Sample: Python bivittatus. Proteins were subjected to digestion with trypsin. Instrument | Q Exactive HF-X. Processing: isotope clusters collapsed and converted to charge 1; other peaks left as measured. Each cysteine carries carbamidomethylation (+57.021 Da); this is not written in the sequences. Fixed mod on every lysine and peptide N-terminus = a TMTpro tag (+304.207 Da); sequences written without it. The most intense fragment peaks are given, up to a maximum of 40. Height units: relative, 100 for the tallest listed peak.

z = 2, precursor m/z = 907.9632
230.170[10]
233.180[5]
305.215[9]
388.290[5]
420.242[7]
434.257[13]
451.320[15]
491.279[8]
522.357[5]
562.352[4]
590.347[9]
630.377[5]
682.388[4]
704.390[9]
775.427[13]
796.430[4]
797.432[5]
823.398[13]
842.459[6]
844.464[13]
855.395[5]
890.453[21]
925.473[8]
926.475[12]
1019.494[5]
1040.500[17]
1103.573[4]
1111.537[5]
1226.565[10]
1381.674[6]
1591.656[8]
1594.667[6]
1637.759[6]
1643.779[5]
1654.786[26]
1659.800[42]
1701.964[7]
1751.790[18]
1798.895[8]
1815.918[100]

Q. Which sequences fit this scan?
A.
1. EGVNAN(deam)ENCAK [0.99]

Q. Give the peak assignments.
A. 305.215 -> tag ion; 434.257 -> b1; 451.320 -> y1; 491.279 -> b2; 522.357 -> y2; 562.352 -> a3; 590.347 -> b3; 682.388 -> y3; 704.390 -> b4; 775.427 -> b5; 796.430 -> y4; 890.453 -> b6; 925.473 -> y5; 1019.494 -> b7; 1040.500 -> y6; 1111.537 -> y7; 1381.674 -> y10

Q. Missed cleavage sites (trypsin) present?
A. Zero missed sites.

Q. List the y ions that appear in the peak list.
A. y1, y2, y3, y4, y5, y6, y7 and y10.

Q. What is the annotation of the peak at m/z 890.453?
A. m/z 890.453, ion b6, the first 6 residues (EGVNAN), charge 1+.